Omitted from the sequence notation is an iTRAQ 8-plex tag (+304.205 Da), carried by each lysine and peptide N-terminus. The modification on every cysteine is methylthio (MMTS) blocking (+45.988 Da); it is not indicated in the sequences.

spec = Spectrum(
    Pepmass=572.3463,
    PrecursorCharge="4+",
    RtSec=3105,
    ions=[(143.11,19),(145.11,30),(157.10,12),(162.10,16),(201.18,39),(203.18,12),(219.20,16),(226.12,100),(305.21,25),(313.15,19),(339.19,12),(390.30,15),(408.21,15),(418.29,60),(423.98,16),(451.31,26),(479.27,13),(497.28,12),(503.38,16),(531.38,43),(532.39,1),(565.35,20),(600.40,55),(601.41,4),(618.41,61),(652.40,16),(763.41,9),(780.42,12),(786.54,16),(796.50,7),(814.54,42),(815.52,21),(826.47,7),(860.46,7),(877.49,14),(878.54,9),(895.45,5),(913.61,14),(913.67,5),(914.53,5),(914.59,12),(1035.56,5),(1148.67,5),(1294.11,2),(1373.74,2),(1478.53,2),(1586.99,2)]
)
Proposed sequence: LLSPVVPQISAPQSNK
P(correct): 99%
Modified residues: only the fixed ones; Explained intensity: 52%; Bond coverage: 10 of 15; Species: Homo sapiens; Measured neutral mass: 2285.356 Da; Residues whose order the peaks leave open: P4-V5, P7-Q8, S10-A11, P12-Q13, S14-N15
Fragment annotation:
618.41  b3+
418.29  b1+
600.40  b3-H2O+
531.38  b2+
814.54  b5+
451.31  y1+
305.21  intact tag
313.15  internal-PQS
503.38  a2+
652.40  y3+
786.54  a5+
390.30  a1+
877.49  y5+
913.61  b6+
763.41  y4-NH3+
826.47  y13-NH3++
860.46  y5-NH3+
1035.56  y7+
1148.67  y8+

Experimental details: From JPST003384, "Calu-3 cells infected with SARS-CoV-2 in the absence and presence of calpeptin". Taxonomy: Homo sapiens. The enzyme used for digestion was trypsin. Instrument: TripleTOF 5600.